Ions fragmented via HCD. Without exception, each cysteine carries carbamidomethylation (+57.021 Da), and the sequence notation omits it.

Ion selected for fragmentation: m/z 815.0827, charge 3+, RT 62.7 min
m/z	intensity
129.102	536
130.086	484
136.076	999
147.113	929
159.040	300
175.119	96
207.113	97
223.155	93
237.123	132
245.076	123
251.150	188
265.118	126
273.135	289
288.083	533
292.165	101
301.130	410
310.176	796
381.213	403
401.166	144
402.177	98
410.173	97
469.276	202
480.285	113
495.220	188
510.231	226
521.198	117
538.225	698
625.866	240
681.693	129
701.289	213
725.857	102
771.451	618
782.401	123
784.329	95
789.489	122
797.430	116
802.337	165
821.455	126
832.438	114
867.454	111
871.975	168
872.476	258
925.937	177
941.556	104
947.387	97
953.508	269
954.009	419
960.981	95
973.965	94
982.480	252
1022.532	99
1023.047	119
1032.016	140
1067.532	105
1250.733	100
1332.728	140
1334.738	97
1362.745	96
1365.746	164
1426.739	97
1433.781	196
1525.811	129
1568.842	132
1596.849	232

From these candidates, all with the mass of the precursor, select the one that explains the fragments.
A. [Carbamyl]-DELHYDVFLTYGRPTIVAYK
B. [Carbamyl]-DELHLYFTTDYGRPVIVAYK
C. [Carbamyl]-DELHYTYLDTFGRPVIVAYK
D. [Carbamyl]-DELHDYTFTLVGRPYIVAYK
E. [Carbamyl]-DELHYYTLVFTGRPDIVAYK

[Carbamyl]-DELHYTYLDTFGRPVIVAYK, labeled C. Ion matches (b and y): 15 for A, 14 for B, 21 for C, 13 for D and 16 for E.

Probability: 99%
Interpreted peaks:
ion	m/z
y1	147.113
y2	310.176
y3	381.213
y4	480.285
y7	789.489
y11	1250.733
y11^2	625.866
y12	1365.746
y14^2	821.455
y15^2	871.975
y16^2	953.508
y17^3	681.693
b1	159.040
b2	288.083
b3	401.166
b4	538.225
b5	701.289
b6	802.337
b15^2	925.937
b16^2	982.480
b17^2	1032.016
b18^2	1067.532
y1-H2O	129.102
y1-NH3	130.086
y2-H2O	292.165
b6-H2O	784.329
b7-H2O	947.387
b16-NH3^2	973.965
a4	510.231
internal LH-CO	223.155
internal YT-CO	237.123
internal LH	251.150
internal YT	265.118
internal HY-CO	273.135
internal HY	301.130
internal HYT	402.177
imm. Y	136.076
y15^2+i	872.476
y16^2+i	954.009